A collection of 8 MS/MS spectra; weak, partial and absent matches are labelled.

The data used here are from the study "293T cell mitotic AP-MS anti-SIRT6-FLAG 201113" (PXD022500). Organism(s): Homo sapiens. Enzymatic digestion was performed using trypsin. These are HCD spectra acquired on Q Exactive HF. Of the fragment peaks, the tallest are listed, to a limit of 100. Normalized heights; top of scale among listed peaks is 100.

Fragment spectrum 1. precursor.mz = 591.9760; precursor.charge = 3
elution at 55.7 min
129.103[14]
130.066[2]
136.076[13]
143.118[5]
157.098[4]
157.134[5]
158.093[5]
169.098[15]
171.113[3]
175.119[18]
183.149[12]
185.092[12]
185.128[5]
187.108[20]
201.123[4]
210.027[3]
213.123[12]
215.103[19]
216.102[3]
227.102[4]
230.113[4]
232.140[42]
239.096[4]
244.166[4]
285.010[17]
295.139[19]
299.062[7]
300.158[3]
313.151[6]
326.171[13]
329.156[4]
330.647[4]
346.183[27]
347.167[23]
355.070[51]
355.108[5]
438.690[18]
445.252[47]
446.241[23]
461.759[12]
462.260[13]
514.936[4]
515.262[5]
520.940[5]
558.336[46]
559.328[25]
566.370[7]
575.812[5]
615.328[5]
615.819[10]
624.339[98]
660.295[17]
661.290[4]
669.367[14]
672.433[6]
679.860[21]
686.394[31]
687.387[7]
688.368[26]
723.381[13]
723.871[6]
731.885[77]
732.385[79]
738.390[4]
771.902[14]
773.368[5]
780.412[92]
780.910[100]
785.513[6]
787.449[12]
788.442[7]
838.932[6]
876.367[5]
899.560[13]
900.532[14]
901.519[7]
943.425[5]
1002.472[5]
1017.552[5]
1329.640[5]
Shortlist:
1. VDPSQPIDLTQLVNGR and a sodium ion in place of a proton (+21.982 Da), position not fixed by the fragments - highly likely
Labelled peaks:
157.10 int(PS-CO)
158.09 y1-NH3
175.12 y1
185.09 int(PS)
187.11 a2
215.10 b2
230.11 int(TQ)
232.14 y2
295.14 int(PSQ-H2O)
313.15 int(PSQ)
329.16 y3-NH3
346.18 y3
445.25 y4
558.34 y5
575.81 y10²⁺
624.34 y11²⁺
660.30 int(PSQPID[Cation:Na])
669.37 y6-NH3
679.86 y12-NH3²⁺
686.39 y6
688.37 y12²⁺
731.89 y13²⁺
732.39 y13²⁺ 13C
771.90 y14-NH3²⁺
780.41 y14²⁺
780.91 y14²⁺ 13C
787.45 y7
900.53 y8

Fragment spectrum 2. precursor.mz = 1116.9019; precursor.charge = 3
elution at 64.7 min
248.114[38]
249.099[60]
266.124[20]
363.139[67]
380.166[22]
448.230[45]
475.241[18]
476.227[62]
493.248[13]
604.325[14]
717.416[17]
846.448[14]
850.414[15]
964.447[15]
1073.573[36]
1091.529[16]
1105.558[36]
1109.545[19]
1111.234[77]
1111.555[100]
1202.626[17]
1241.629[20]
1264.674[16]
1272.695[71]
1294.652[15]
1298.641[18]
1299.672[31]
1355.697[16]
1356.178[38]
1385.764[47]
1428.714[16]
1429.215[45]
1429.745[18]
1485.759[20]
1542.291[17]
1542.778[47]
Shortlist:
1. QHNIFLDQMTIDEDKLIAQNLELNETIK with a sodium ion in place of a proton (+21.982 Da); the site is not settled - about even
Labelled peaks:
248.11 b2-H2O
249.10 b2-NH3
266.12 b2
363.14 b3-NH3
380.17 b3
475.24 b4-H2O
476.23 b4-NH3
493.25 b4
604.33 y5
717.42 y6
846.45 y7
1073.57 y9
1111.23 p-NH3³⁺
1272.70 y11
1298.64 y22²⁺
1385.76 y12
1428.71 y24²⁺
1429.22 y24²⁺ 13C
1542.29 y26²⁺

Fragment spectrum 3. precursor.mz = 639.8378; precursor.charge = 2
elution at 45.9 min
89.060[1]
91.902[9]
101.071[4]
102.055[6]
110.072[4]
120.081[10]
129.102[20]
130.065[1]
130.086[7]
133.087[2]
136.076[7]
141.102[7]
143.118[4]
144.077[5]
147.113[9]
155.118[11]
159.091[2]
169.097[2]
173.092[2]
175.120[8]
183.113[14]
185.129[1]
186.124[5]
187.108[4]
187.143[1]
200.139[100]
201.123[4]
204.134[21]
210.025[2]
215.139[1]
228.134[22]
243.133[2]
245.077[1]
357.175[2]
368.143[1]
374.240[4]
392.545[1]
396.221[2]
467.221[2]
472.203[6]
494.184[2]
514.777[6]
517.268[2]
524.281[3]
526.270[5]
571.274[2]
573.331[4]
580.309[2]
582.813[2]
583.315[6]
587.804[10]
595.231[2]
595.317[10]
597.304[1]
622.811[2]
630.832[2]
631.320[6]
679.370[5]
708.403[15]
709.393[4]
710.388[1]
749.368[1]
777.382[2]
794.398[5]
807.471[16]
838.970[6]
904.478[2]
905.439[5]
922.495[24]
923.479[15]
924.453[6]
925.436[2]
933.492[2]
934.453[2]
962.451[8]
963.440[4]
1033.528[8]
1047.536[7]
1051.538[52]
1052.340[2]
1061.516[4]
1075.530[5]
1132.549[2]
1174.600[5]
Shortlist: unknown

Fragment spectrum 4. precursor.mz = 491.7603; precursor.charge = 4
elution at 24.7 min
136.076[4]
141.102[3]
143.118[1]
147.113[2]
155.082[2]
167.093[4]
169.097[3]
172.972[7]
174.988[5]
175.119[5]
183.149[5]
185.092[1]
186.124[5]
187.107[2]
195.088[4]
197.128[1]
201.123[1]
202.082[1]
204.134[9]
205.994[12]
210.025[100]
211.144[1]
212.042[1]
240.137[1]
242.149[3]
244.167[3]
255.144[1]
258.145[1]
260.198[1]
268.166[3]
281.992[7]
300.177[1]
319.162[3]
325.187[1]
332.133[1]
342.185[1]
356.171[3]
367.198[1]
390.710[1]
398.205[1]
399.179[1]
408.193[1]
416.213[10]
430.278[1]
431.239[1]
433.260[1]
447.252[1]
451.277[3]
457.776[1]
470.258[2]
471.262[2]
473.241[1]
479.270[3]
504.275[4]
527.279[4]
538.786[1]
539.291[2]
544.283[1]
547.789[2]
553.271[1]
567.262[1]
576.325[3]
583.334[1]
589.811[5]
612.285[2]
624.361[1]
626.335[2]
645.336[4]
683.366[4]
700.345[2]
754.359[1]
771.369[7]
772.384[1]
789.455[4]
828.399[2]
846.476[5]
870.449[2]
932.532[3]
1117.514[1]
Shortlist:
1. [Carbamidomethyl]-VKGHFGPINSVAFHPDGK - about even
2. VKGH[Carbamidomethyl]FGPINSVAFHPDGK - less likely
3. VK[Carbamidomethyl]GHFGPINSVAFHPDGK - less likely
The fragments leave the site open.
Labelled peaks (first sequence):
147.11 y1
186.12 y2-H2O
187.11 y2-NH3
204.13 y2
240.14 b4²⁺
258.15 int(SVA)
268.17 b2-NH3
319.16 y3
325.19 b3-NH3
342.19 b6²⁺
356.17 int(AFH)
390.71 b7²⁺
398.21 y4-H2O
399.18 int(GHFG)
416.21 y4
447.25 b8²⁺
451.28 a4
471.26 b13³⁺
479.27 b4
504.28 b9²⁺
538.79 b10-H2O²⁺
539.29 b10-H2O²⁺ 13C
547.79 b10²⁺
553.27 y5
626.34 b5
683.37 b6
700.35 y6
754.36 y7-NH3
771.37 y7
870.45 y8

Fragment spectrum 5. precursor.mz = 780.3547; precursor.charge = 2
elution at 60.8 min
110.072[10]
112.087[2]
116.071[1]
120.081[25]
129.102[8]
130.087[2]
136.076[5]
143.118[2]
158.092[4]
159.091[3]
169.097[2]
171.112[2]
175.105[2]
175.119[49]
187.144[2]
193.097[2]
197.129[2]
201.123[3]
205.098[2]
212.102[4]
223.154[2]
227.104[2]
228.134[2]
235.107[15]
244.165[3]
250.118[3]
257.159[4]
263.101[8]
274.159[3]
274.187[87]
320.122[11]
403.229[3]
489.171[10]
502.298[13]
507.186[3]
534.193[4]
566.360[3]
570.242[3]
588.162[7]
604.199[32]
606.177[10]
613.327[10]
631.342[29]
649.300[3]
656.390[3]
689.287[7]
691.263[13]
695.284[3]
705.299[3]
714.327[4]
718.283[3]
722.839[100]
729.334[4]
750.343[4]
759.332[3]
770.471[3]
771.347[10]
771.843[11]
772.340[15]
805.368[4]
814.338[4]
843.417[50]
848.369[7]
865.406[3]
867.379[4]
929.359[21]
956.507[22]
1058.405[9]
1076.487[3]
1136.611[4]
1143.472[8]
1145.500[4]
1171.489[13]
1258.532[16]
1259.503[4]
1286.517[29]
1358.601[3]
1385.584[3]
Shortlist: no confident match

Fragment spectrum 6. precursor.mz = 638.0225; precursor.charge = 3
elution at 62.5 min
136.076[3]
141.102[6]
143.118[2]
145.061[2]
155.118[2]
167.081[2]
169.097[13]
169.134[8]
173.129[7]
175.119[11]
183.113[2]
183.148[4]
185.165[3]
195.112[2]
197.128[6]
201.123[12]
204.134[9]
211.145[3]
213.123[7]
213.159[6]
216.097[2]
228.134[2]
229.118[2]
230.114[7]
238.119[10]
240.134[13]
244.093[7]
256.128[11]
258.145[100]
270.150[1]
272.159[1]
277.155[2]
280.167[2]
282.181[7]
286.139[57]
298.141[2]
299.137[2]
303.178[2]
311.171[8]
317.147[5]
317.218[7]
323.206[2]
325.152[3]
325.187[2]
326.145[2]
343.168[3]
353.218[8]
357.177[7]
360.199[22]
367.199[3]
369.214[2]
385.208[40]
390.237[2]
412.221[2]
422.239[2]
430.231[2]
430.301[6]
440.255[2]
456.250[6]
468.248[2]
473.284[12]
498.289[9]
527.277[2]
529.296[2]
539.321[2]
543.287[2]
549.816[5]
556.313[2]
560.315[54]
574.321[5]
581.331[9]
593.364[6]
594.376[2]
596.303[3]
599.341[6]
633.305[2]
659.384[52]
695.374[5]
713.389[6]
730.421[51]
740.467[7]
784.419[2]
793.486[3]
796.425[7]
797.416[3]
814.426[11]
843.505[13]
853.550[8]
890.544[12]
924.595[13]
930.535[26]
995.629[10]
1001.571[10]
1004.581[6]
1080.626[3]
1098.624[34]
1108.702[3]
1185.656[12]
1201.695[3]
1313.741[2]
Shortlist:
1. [Carbamidomethyl]-DIVLTQSPASLAVSLGQR - about even
2. D[Carbamidomethyl]IVLTQSPASLAVSLGQR - less likely
The fragments leave the site open.
Labelled peaks (first sequence):
141.10 int(PA-CO)
145.06 a1
169.10 int(PA)
173.13 int(SL-CO)
175.12 y1
183.11 int(SL-H2O)
185.17 int(IV-CO)
201.12 int(SL)
213.16 int(IV)
216.10 int(QS)
230.11 int(TQ)
238.12 int(SPA-H2O)
256.13 int(SPA)
258.15 a2
272.16 int(ASL)
286.14 b2
299.14 int(TQS-H2O)
303.18 y2
317.15 int(TQS)
343.17 y3-NH3
360.20 y3
367.20 b3-H2O
369.21 int(PASL)
385.21 b3
430.23 int(LTQS)
473.28 y4
498.29 b4
539.32 int(PASLAV)
543.29 y5-NH3
549.82 y11²⁺
560.32 y5
581.33 b5-H2O
599.34 b5
659.38 y6
713.39 y7-NH3
730.42 y7
796.43 b7-H2O
814.43 b7
843.51 y8
930.54 y9
1001.57 y10
1080.63 y11-H2O
1098.62 y11
1185.66 y12

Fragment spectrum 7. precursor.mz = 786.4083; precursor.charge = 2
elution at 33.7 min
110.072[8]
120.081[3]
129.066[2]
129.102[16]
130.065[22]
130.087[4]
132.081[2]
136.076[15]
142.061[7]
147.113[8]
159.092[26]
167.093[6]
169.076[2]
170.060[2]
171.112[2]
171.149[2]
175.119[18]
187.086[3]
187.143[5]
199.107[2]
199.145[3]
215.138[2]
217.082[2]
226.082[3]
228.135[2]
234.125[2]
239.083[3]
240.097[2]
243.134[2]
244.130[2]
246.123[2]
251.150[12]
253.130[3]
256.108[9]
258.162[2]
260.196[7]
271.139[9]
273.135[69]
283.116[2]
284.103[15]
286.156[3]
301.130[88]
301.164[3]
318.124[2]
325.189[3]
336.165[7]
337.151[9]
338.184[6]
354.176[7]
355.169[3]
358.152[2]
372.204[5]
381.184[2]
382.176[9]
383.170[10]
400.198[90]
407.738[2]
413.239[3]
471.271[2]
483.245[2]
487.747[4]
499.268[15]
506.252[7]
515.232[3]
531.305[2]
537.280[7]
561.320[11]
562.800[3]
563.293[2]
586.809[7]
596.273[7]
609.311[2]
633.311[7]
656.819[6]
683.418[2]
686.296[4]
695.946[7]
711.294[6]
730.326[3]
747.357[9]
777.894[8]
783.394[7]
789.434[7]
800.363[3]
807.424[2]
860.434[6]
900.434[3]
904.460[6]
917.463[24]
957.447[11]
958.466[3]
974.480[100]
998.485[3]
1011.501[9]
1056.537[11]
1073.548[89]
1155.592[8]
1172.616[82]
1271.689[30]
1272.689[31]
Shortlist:
1. NWVVVGGLNTH[Carbamidomethyl]YR - more likely than not
Labelled peaks:
110.07 imm H
136.08 imm Y
159.09 imm W
171.11 int(GL)
171.15 int(VV-CO)
175.12 y1
199.15 int(VV)
228.14 int(LN)
258.16 int(WV-CO)
273.14 a2
283.12 b2-H2O
284.10 b2-NH3
286.16 int(WV)
301.13 b2
338.18 y2
358.15 int(H[Carbamidomethyl]Y)
372.20 a3
383.17 b3-NH3
400.20 b3
471.27 a4
487.75 y8²⁺
499.27 b4
515.23 y3-NH3
537.28 y9²⁺
586.81 y10²⁺
609.31 b11-NH3²⁺
633.31 y4
730.33 y5-NH3
747.36 y5
777.89 p-NH3²⁺
860.43 y6
900.43 y7-NH3
917.46 y7
957.45 y8-NH3
974.48 y8
1056.54 y9-NH3
1073.55 y9
1155.59 y10-NH3
1172.62 y10
1271.69 y11
1272.69 y11 13C

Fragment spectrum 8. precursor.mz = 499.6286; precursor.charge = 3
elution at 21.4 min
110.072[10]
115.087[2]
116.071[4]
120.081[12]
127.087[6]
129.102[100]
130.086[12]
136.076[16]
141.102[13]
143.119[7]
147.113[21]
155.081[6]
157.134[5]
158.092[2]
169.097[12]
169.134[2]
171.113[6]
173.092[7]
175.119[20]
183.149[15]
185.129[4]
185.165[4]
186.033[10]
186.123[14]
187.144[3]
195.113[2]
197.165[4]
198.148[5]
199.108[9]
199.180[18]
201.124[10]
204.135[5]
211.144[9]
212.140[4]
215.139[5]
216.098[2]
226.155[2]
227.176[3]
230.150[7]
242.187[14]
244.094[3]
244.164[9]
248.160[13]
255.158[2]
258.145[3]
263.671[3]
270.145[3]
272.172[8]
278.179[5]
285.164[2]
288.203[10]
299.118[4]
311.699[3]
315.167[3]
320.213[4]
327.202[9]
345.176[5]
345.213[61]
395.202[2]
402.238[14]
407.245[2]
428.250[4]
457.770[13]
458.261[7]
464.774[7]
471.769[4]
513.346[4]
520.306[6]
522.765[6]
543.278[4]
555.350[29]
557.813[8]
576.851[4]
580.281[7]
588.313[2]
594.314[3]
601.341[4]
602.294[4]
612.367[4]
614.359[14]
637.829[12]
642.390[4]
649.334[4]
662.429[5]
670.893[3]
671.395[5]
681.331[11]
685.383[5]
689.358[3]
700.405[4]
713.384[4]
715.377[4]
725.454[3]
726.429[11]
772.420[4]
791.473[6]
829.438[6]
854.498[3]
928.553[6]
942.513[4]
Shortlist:
1. TKDIK[Carbamidomethyl]EGIPLPTK - more likely than not
Labelled peaks:
116.07 y2-NH3²⁺
129.10 y1-H2O
130.09 y1-NH3
147.11 y1
173.09 b3²⁺
212.14 b2-H2O
230.15 b2
248.16 y2
278.18 y5²⁺
327.20 y3-H2O
345.18 b3
345.21 y3
428.25 int(IK[Carbamidomethyl]E)
458.26 b4
471.77 b8²⁺
520.31 y9²⁺
543.28 int(DIK[Carbamidomethyl]E)
555.35 y5
576.85 y10²⁺
725.45 y7
772.42 b6
829.44 b7
854.50 y8